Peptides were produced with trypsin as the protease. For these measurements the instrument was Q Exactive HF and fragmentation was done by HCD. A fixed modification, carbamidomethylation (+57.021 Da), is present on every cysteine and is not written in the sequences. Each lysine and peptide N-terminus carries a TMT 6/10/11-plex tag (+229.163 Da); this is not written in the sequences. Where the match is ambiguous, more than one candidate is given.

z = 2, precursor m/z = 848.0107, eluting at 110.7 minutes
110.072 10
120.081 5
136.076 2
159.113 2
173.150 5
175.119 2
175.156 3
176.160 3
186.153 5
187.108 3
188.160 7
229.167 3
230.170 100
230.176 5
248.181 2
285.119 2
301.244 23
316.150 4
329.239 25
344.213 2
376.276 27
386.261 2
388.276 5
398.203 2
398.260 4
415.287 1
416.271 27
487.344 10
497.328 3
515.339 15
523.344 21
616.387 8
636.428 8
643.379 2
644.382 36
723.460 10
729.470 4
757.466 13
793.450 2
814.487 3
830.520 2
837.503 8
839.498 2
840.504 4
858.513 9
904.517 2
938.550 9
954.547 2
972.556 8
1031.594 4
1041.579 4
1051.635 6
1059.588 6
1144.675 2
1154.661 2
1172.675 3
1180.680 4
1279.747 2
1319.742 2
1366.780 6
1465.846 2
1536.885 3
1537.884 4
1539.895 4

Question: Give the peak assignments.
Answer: 376.276: y1 +K, 523.344: y2 +F, 636.428: y3 +L, 723.460: y4 +S, 837.503: y5 +N, 938.550: y6 +T, 1051.635: y7 +L, 1180.680: y8 +E, 1279.747: y9 +V, 1366.780: y10 +S, 329.239: b1 +V, 416.271: b2 +S, 515.339: b3 +V, 644.382: b4 +E, 757.466: b5 +L, 858.513: b6 +T, 972.556: b7 +N, 1059.588: b8 +S, 1172.675: b9 +L, 1319.742: b10 +F, 398.260: b2-H2O, 497.328: b3-H2O, 840.504: b6-H2O, 954.547: b7-H2O, 1041.579: b8-H2O, 1154.661: b9-H2O, 301.244: a1, 388.276: a2, 487.344: a3, 616.387: a4, 729.470: a5, 830.520: a6, 1031.594: a8, 1144.675: a9, 839.498: precursor-NH3^2, 159.113: int. SV-CO, 187.108: int. SV, 316.150: int. SVE, 120.081: imm. F, 230.170: intact tag

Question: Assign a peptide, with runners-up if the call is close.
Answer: {"VSVELTNSLFK": "almost certain"}

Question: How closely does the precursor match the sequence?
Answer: m/z (calc) = 848.0083; error = +2.8 ppm.

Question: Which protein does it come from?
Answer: Junction plakoglobin (JUP, P14923), residues 664 to 674.

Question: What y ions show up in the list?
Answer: y1, y2, y3, y4, y5, y6, y7, y8, y9 and y10.

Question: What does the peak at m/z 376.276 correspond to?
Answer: m/z 376.276 corresponds to y1, i.e. the last residue (K), charge 1+.